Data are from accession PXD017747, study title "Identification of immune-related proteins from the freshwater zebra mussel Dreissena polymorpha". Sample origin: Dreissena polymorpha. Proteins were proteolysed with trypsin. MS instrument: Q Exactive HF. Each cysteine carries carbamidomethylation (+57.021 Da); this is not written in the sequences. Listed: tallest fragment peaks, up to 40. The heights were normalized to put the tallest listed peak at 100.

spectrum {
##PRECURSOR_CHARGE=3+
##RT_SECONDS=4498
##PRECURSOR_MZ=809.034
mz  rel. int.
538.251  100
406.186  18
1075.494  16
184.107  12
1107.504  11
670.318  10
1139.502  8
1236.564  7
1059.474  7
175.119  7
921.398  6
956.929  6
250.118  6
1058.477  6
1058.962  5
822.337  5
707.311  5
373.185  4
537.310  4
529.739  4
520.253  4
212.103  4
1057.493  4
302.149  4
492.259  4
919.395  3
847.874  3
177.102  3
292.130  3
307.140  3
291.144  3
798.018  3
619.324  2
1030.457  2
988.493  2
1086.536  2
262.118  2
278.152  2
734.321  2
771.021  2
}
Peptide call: NPPGFAFVEFEDPRDVSDACR
Reliability: 99%
Alternatives: none
Elemental formula: C106H153N29O35S; Calculated monoisotopic mass: 2424.0805 Da; Backbone bonds with an ion: 12 of 20; From protein: RRM domain-containing protein (DPMN_015125, A0A9D4NC80); Precursor neutral mass: 2424.080 Da; Order not fixed by the main ion series: V8-D12, P13-R14, V16-D18, A19-C20
Marked peaks: y1 175.119; y3 406.186; y6 707.311; y7 822.337; y9 1075.494; y9^2+ 538.251; y14^2+ 847.874; y15^2+ 921.398; y16^2+ 956.929; y17^2+ 1030.457; y18^2+ 1058.962; y19^2+ 1107.504; y20^3+ 771.021; b2 212.103; y9-H2O 1057.493; y9-NH3 1058.477; y9-NH3^2+ 529.739; b3-H2O 291.144; b3-NH3 292.130; a2 184.107; int PGF 302.149; int PGFA 373.185; int PGFAF 520.253; int PGFAFV 619.324; int PRDVSD 670.318; y9-NH3 isotope 1059.474